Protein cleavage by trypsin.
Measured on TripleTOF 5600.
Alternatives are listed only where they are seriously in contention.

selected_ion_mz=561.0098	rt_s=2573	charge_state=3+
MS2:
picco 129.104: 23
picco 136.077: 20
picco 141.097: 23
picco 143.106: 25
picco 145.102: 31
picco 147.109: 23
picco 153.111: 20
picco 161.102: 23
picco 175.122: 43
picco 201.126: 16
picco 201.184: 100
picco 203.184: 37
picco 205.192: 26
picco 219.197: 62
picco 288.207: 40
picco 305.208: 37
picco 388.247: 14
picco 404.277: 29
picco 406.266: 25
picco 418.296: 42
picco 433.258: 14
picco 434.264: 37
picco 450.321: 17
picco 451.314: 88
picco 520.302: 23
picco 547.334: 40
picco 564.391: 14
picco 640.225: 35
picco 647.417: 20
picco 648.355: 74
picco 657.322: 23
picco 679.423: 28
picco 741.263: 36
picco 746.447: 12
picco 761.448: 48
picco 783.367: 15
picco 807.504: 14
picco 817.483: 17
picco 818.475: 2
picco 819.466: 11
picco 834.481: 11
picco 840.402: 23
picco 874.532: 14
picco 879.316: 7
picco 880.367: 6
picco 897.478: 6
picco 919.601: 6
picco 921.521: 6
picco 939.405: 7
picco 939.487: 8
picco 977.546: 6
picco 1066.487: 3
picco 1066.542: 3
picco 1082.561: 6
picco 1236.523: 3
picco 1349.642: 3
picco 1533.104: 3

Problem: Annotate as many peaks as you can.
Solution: {"451.314": "y_1 +K[+304.2054]", "679.423": "y_3 +DI", "406.266": "b_1 +[+304.2054]-T", "520.302": "b_2 +N", "648.355": "b_3 +Q", "761.448": "b_4 +L", "874.532": "b_5 +L"}

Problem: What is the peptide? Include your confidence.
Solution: [+304.2054]-TNQLLQDIK[+304.2054], probability 99%

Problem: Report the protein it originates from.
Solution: Nesprin-2 (SYNE2, Q8WXH0), residues 3970 to 3978.